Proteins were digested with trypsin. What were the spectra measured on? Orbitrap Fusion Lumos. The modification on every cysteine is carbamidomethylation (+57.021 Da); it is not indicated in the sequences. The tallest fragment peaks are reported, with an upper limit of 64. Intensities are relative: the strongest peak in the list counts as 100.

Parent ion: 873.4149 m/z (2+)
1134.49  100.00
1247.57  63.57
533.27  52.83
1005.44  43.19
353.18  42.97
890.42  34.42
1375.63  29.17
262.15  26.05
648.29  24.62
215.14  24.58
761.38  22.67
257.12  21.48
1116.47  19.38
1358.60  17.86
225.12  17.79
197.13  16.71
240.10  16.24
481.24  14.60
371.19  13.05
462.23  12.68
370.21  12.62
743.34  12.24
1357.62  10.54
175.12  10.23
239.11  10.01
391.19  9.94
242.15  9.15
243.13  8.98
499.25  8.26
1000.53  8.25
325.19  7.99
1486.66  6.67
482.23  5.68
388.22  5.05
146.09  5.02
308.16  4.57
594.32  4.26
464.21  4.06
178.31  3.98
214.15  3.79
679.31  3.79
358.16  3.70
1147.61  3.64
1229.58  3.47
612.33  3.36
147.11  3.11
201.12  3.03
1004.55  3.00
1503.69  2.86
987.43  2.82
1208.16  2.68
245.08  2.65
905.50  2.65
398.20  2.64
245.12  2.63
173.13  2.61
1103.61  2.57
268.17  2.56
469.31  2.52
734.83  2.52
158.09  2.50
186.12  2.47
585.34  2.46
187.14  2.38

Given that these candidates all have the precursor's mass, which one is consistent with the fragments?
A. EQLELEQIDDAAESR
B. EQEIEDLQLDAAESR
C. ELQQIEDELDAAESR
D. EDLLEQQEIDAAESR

Answer: C (ELQQIEDELDAAESR). Matches among the b and y ions: 8 for A, 7 for B, 17 for C and 10 for D.

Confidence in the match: near certain
Interpreted peaks:
158.09 y1-NH3
175.12 y1
214.15 int. LQ-CO
215.14 a2
225.12 b2-H2O
242.15 int. LQ
243.13 b2
245.08 int. ED
245.12 y2-NH3
257.12 int. QQ
262.15 y2
353.18 b3-H2O
358.16 int. IED
370.21 int. LQQ
371.19 b3
391.19 y3
462.23 y4
481.24 b4-H2O
482.23 b4-NH3
499.25 b4
533.27 y5
594.32 b5-H2O
612.33 b5
648.29 y6
679.31 y12-H2O++
743.34 y13-H2O++
761.38 y7
890.42 y8
987.43 y9-H2O
1005.44 y9
1116.47 y10-H2O
1134.49 y10
1247.57 y11
1357.62 y12-H2O
1358.60 y12-NH3
1375.63 y12
1486.66 y13-NH3
1503.69 y13